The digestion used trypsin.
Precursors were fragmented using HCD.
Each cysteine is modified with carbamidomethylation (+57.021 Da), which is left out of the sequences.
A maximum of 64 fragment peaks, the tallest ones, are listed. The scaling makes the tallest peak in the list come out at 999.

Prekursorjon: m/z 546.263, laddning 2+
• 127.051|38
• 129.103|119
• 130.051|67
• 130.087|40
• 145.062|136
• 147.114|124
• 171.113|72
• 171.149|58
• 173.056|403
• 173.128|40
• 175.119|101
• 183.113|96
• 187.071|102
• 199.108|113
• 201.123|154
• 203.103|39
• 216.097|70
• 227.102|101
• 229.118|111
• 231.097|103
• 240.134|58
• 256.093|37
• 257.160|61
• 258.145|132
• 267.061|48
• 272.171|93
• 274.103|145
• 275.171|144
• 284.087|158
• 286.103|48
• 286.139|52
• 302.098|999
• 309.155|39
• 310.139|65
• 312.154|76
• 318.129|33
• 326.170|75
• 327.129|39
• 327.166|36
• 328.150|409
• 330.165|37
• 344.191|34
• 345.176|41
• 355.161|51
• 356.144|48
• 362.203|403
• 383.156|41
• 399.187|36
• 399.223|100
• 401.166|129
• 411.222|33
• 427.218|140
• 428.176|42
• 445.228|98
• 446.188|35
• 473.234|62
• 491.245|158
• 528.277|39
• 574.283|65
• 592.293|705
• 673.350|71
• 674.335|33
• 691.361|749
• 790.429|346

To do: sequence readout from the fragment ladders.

Since the precursor at m/z 546.263 has charge 2+, its neutral mass is 1090.511 Da.

y series, C-terminal residue first, counted from water plus a proton (19.018):
y1 147.114: +128.096 = K
y2 275.171: +128.057 = Q
y3 362.203: +87.032 = S
y4 491.245: +129.042 = E
y5 592.293: +101.048 = T
y6 691.361: +99.068 = V
y7 790.429: +99.068 = V
Delta mass, final y ion to intact peptide (MH+): 301.09 = a mass that would fit D + W

b ions in order from the N-terminus, measured from a proton (1.007):
b2 173.056: +172.049 = a mass that would fit D + G
b3 302.098: +129.042 = E
b4 401.166: +99.068 = V

Result: (172.049 Da)EVVTESQK, incomplete where a mass is shown.

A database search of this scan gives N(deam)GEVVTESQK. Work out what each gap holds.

- N(deam)G: calculated 172.048, observed 172.049
Total: 1090.514 Da calculated, 1090.511 Da from the precursor.

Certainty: 99%
Marked peaks:
- 147.114: y1
- 275.171: y2
- 362.203: y3
- 491.245: y4
- 592.293: y5
- 691.361: y6
- 790.429: y7
- 173.056: b2
- 302.098: b3
- 401.166: b4
- 129.103: y1-H2O
- 130.087: y1-NH3
- 257.160: y2-H2O
- 258.145: y2-NH3
- 344.191: y3-H2O
- 345.176: y3-NH3
- 473.234: y4-H2O
- 574.283: y5-H2O
- 673.350: y6-H2O
- 674.335: y6-NH3
- 284.087: b3-H2O
- 383.156: b4-H2O
- 145.062: a2
- 274.103: a3
- 173.128: int. VT-CO
- 183.113: int. VT-H2O
- 187.071: int. GE
- 201.123: int. VT
- 203.103: int. TE-CO
- 216.097: int. SQ
- 229.118: int. EV
- 231.097: int. TE
- 286.139: int. GEV
- 312.154: int. VTE-H2O
- 318.129: int. TES
- 330.165: int. VTE
- 446.188: int. TESQ